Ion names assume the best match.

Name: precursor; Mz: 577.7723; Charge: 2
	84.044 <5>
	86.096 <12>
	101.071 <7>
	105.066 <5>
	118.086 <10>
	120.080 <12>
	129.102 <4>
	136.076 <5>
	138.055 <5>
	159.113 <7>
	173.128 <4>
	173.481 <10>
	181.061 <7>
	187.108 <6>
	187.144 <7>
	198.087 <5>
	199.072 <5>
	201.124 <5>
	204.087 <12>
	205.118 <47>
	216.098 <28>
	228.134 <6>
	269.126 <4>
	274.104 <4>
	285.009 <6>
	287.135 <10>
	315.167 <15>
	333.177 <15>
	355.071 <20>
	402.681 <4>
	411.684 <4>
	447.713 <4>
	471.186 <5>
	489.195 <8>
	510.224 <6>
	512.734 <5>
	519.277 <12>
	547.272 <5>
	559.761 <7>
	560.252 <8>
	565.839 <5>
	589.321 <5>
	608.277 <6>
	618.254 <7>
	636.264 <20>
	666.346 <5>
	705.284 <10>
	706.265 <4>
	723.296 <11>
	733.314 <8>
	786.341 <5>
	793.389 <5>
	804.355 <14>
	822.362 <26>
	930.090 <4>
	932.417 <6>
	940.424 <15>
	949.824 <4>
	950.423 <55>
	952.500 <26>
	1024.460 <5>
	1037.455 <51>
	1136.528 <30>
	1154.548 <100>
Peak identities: 118.086: y1 +V, 205.118: y2 +S, 333.177: y3 +Q, 519.277: y5 +SV, 666.346: y6 +F, 216.098: b2 +SQ, 287.135: b3 +A, 489.195: b5 +SD, 636.264: b6 +F, 723.296: b7 +S, 822.362: b8 +V, 950.423: b9 +Q, 1037.455: b10 +S, 187.108: y2-H2O, 315.167: y3-H2O, 198.087: b2-H2O, 199.072: b2-NH3, 269.126: b3-H2O, 471.186: b5-H2O, 618.254: b6-H2O, 705.284: b7-H2O, 706.265: b7-NH3, 804.355: b8-H2O, 932.417: b9-H2O, 228.134: int(VQ), 274.104: int(ASD), 84.044: imm(Q-NH3), 101.071: imm(Q), 120.080: imm(F)
Sequences that fit:
1. SQASDFSVQSV - 99%
Modifications: none | Chemical formula: C48H75N13O20 | Precursor mass error: +4.3 ppm | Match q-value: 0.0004 | Source protein: Protein DOP1A (DOP1A, Q5JWR5)

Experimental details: Species: Homo sapiens. The study characterises the HLA class I immunopeptidome of an Ewing sarcoma cell line expressing HLA-A*02:01 to find presented epitopes of the tumour-associated antigen LOXHD1. Cells were analysed before and after interferon gamma exposure, and the eluted peptides were fractionated into pools before LC-MS. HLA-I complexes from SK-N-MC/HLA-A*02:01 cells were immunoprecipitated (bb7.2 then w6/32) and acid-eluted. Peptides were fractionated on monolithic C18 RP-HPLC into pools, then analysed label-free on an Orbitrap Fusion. No digest: the peptides were measured without adding a protease. Note that the instrument was Orbitrap Fusion.